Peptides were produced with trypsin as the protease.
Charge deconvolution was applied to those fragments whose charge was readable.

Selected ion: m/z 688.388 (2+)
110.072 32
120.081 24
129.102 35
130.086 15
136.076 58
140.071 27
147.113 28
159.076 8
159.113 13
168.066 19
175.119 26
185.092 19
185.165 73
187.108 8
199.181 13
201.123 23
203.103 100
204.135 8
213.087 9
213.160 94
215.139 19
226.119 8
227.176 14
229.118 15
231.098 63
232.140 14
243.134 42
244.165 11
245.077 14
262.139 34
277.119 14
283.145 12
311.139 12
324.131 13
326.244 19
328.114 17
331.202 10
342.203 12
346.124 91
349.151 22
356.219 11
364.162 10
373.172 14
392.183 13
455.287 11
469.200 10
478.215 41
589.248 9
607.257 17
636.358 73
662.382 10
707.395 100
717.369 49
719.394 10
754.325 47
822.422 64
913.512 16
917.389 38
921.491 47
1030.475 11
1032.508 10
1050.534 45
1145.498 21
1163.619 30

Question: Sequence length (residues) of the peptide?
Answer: Residue count: 13.

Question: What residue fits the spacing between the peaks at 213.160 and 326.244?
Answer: The peaks are 113.084 apart, matching leucine or isoleucine (L/I) with residue mass 113.084.

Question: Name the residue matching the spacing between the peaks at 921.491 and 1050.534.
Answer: With a residue mass of 129.043, glutamate (E) matches the gap of 129.043.

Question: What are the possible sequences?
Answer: VLLEVDAPAHVGR - firm, 99%

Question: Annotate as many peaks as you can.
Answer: 110.072 Imm-H; 175.119 y(1); 185.165 a(2); 213.160 b(2); 232.140 y(2); 326.244 b(3); 342.203 int LEV; 356.219 int LLE; 455.287 b(4); 636.358 y(6); 707.395 y(7); 822.422 y(8); 921.491 y(9); 1050.534 y(10); 1163.619 y(11)

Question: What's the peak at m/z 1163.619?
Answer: At m/z 1163.619 the ion is y(11), which denotes the last 11 residues (LEVDAPAHVGR), charge 1+.

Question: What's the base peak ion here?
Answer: The peak at m/z 707.395 is the ion y(7), which here means the last 7 residues (APAHVGR), charge 1+.

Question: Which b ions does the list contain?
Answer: b2, b3 and b4.